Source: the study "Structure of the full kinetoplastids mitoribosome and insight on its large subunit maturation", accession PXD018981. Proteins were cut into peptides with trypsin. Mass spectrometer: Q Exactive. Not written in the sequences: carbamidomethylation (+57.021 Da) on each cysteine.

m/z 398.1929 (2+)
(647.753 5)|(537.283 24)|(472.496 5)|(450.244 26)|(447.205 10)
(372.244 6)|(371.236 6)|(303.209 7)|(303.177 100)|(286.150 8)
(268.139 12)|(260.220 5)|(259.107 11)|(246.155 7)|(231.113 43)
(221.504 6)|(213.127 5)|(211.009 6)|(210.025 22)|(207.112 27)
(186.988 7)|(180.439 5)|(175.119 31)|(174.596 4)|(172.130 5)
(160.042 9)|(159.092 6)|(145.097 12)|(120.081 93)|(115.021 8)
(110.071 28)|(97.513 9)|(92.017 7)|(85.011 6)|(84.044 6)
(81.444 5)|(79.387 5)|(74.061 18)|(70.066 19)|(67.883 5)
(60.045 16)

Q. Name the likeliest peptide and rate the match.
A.
1) (-17.03)-QFSFGAR | 99%

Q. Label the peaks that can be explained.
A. 60.045 immonium S | 84.044 a1 | 120.081 immonium F | 175.119 y1 | 231.113 a2 | 246.155 y2 | 259.107 b2 | 286.150 y3-NH3 | 303.177 y3 | 450.244 y4

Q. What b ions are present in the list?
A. b2.